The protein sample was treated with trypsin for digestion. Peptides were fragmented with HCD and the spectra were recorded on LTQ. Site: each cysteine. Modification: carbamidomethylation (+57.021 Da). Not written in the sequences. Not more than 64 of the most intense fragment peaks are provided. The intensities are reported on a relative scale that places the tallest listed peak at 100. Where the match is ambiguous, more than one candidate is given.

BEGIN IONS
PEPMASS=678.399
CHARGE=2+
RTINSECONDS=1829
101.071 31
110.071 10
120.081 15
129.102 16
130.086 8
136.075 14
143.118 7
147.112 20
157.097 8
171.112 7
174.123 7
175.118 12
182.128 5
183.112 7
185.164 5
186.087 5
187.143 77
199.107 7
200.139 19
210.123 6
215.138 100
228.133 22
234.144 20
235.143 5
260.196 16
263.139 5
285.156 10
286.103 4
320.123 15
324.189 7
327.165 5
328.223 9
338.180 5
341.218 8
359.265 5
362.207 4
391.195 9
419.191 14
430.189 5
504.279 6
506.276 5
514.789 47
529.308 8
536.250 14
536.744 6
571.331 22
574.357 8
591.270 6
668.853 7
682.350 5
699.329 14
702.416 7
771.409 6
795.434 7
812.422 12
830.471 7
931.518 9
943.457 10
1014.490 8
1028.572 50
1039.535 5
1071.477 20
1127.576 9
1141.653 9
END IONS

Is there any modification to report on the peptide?
None.

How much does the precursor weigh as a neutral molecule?
Using (m/z − 1.00728) × 2, the mass is 1354.783 Da.

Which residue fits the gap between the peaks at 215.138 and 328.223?
With a residue mass of 113.084, leucine or isoleucine (L/I) matches the gap of 113.085.

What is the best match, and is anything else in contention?
1. TILPTQQGGLISK | 99%

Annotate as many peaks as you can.
101.071 = immonium Q, 129.102 = y1-H2O+, 130.086 = y1-NH3+, 143.118 = internal GL-CO, 147.112 = y1+, 171.112 = internal GL, 186.087 = internal QG, 187.143 = a2+, 199.107 = internal PT, 215.138 = b2+, 228.133 = internal GGL, 234.144 = y2+, 327.165 = internal PTQ, 328.223 = b3+, 341.218 = internal GGLI, 506.276 = y10-NH3++, 514.789 = y10++, 571.331 = y11++, 574.357 = y6+, 702.416 = y7+, 830.471 = y8+, 931.518 = y9+, 1028.572 = y10+, 1141.653 = y11+

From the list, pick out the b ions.
b2 and b3.

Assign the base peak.
m/z 215.138 is due to b2+, that is, the first 2 residues (TI), charge 1+.